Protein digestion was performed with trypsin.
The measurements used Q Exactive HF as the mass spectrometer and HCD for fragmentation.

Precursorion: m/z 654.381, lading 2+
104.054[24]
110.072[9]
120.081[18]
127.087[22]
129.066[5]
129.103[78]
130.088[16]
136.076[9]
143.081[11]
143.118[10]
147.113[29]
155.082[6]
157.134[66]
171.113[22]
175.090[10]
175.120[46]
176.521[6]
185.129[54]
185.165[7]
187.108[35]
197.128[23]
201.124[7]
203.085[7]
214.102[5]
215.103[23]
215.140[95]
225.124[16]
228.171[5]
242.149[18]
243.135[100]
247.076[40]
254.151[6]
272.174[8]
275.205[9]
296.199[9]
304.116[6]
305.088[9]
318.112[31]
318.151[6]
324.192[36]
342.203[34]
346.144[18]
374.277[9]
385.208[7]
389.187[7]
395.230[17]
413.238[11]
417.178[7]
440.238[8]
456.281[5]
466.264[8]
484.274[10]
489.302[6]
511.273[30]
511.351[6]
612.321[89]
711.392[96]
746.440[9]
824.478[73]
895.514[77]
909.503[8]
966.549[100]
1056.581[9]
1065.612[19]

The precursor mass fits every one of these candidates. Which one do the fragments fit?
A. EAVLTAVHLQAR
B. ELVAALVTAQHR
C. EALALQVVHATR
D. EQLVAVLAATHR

B, that is, ELVAALVTAQHR.

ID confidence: 99%
Peaks accounted for: {"y1": 175.120, "y3": 440.238, "y4": 511.273, "y5": 612.321, "y6": 711.392, "y7": 824.478, "y8": 895.514, "y9": 966.549, "y10": 1065.612, "b2": 243.135, "b3": 342.203, "b4": 413.238, "b5": 484.274, "b2-H2O": 225.124, "b3-H2O": 324.192, "b4-H2O": 395.230, "b5-H2O": 466.264, "a2": 215.140, "a5": 456.281, "int. AA": 143.081, "int. VA-CO": 143.118, "int. VA": 171.113, "int. VT": 201.124, "int. VAA": 242.149, "immonium H": 110.072}
Probable co-eluting peptide: IAMDVASSEFYKEDVKK, charge 3, m/z 654.00; its peaks: y1 147.113, b2 185.129, y3 374.277, y4 489.302, y6 746.440, y7 909.503, y8 1056.581